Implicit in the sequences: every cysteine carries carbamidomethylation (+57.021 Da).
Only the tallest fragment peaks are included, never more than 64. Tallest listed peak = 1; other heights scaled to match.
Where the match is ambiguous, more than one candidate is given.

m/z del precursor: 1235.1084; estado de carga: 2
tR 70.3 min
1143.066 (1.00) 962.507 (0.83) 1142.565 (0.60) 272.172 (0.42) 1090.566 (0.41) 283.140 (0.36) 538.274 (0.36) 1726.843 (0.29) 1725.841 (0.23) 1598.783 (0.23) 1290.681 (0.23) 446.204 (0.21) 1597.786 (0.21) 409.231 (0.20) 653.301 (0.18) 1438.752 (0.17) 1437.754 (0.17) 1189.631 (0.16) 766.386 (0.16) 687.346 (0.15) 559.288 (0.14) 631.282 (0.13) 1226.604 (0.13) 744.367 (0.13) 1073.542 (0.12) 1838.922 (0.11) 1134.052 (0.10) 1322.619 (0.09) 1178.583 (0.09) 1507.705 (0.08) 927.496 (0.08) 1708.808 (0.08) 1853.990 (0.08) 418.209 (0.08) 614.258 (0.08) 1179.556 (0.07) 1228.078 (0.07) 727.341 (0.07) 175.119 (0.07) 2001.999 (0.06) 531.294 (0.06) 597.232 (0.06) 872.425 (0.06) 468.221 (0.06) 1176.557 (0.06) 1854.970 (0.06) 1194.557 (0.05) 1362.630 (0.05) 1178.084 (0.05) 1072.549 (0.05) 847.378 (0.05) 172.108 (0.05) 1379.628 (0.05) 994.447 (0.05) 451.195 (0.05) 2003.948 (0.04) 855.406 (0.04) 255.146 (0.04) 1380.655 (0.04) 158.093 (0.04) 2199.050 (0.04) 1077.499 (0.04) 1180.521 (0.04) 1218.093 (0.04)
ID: NAPGQYIQCFTVQPVLDEHPR, probability 99%
Chemical formula: C109H165N31O33S; Theoretical neutral mass: 2468.1907 Da; Precursor mass error: +4.7 ppm; Bond coverage: 18 of 20; From protein: Dedicator of cytokinesis protein 2 (DOCK2, Q92608); Taxon: Homo sapiens; Neutral mass: 2468.202 Da
Assigned peaks: 1143.066: y_19^2+ isotope | 962.507: y_8 | 1142.565: y_19^2+ | 272.172: y_2 | 1090.566: y_9 | 283.140: b_3 | 538.274: y_4 | 1726.843: y_14 isotope | 1725.841: y_14 | 1598.783: y_13 isotope | 1290.681: y_11 | 446.204: internal PGQY | 1597.786: y_13 | 409.231: y_3 | 653.301: y_5 | 1438.752: y_12 isotope | 1437.754: y_12 | 1189.631: y_10 | 766.386: y_6 | 687.346: internal PGQYIQ | 559.288: internal PGQYI | 631.282: b_6 | 744.367: b_7 | 1073.542: y_9-17 | 1838.922: y_15 | 1134.052: y_19-17^2+ | 1178.583: y_20^2+ isotope | 1507.705: b_13 | 1708.808: y_14-17 | 614.258: b_6-17 | 727.341: b_7-17 | 175.119: y_1 | 2001.999: y_16 | 872.425: b_8 | 468.221: b_5 | 1178.084: y_20^2+ | 1072.549: y_9-18 | 451.195: b_5-17 | 855.406: b_8-17 | 255.146: a_3 | 158.093: a_2

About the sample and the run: The sample comes from Homo sapiens. Conditions of this sample: extract: whole proteome; method: triplex SILAC (light/medium/heavy), basic reversed-phase fractionation, Q Exactive; silac mix: light DMSO, medium lenalidomide 1 uM, heavy lenalidomide 10 uM; fraction: 11. Proteolytic enzyme: trypsin. MS2 fragmentation method: HCD.